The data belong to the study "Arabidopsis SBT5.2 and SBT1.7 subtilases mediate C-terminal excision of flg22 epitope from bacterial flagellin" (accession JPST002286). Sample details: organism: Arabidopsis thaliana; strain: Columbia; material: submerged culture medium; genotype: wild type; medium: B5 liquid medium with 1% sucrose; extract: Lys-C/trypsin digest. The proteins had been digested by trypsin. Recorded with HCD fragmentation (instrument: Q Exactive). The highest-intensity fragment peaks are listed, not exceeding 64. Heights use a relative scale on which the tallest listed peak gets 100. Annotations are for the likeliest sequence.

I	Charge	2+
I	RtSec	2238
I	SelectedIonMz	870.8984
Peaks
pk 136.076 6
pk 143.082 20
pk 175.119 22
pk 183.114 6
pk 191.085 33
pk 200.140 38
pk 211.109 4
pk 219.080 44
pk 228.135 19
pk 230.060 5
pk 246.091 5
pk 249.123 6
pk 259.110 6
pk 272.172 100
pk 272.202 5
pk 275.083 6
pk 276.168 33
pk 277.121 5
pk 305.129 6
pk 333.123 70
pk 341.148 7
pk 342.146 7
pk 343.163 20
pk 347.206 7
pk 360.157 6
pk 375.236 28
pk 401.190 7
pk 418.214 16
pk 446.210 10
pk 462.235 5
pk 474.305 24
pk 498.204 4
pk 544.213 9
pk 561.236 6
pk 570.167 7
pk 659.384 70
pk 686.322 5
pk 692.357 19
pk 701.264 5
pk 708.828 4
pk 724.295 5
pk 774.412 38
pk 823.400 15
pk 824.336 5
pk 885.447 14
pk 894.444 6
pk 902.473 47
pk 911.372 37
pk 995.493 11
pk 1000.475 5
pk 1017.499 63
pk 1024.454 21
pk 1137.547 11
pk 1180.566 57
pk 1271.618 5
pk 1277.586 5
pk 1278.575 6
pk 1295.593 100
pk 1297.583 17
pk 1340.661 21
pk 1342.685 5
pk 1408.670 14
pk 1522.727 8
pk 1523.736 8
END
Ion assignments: 175.119 y1, 276.168 y2, 375.236 y3, 474.305 y4, 659.384 y6, 774.412 y7, 902.473 y8, 1017.499 y9, 1180.566 y10, 1295.593 y11, 1408.670 y12, 1522.727 y13, 219.080 b2, 333.123 b3, 446.210 b4, 561.236 b5, 724.295 b6, 885.447 y8-17, 1000.475 y9-17, 1277.586 y11-18, 1278.575 y11-17, 544.213 b5-17, 191.085 a2, 305.129 a3, 418.214 a4, 200.140 int. NI-28, 228.135 int. NI, 246.091 int. MN, 343.163 int. NID, 136.076 Y immonium, 1523.736 y13 isotope
Hits:
  SMNIDYDQDGQVVTR (confidence 99%)
Mods: none
Elemental formula: C71H113N21O28S
Calculated monoisotopic mass: 1739.7785 Da
Cleavages seen: 12 of 14
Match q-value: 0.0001